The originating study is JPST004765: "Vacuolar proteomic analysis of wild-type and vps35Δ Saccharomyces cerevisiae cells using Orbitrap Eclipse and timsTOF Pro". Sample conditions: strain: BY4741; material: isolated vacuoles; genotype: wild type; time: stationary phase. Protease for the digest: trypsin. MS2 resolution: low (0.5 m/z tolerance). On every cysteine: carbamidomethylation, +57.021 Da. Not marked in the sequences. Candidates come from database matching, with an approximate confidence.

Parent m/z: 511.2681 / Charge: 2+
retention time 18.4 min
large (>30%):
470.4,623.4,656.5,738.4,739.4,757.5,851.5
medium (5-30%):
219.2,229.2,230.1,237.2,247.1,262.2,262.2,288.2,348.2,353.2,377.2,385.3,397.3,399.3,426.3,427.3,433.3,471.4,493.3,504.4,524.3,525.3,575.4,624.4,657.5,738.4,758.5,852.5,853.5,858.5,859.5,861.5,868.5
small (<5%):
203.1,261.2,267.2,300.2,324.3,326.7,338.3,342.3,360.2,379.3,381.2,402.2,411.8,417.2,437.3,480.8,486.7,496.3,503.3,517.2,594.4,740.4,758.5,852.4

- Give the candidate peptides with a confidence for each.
  AVLDVFDSR (confidence 99%)

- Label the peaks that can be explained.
  y2	262.2
y3-NH3	360.2
y3	377.2
b4-H2O	381.2
b4	399.3
y7++	426.3
y4	524.3
y5	623.4
y5 M+1	624.4
y6	738.4
y7	851.5
y7 M+1	852.4

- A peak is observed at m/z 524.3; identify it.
  The ion y4 gives the peak at m/z 524.3; it corresponds to the last 4 residues (FDSR), charge 1+.

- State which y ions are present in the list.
  y2, y3, y4, y5, y6 and y7.